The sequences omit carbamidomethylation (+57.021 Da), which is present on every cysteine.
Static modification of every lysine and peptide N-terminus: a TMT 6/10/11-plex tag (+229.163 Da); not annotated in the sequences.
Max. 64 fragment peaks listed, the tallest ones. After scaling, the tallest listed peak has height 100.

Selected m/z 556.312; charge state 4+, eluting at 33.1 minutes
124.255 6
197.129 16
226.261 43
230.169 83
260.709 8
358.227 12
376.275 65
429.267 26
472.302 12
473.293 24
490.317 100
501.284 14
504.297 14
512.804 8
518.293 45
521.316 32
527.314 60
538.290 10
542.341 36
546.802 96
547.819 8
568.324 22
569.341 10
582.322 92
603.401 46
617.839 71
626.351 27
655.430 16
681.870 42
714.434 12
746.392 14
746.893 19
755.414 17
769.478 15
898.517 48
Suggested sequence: QALLNEHGAAQEQLNK [confident]
Molecular formula: C90[13C]8H162N26[15N]2O30 | Calculated mass: 2221.2221 Da | Intensity explained: 75% | Bond coverage: 15 of 15 | Taxon: Homo sapiens | Measured neutral mass: 2221.219 Da | Order taken from the database: none
Peak identities: y1 (376.275) | y2 (490.317) | y3 (603.401) | b1 (358.227) | b2 (429.267) | b3 (542.341) | b4 (655.430) | b5 (769.478) | b6 (898.517) | b7 2+ (518.293) | b8 2+ (546.802) | b9 2+ (582.322) | b10 2+ (617.839) | b11 2+ (681.870) | b12 2+ (746.392) | y2-NH3 (473.293) | y4-NH3 (714.434) | b8-NH3 2+ (538.290) | cleaved tag (230.169) | b12 2+ isotope (746.893)

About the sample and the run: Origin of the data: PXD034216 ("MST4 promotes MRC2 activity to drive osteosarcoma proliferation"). The sample comes from Homo sapiens. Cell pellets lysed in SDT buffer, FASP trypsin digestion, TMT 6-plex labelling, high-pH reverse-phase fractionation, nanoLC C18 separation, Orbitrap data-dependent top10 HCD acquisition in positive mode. Enzymatic digestion was performed using trypsin. For these measurements the instrument was Orbitrap Fusion and fragmentation was done by HCD.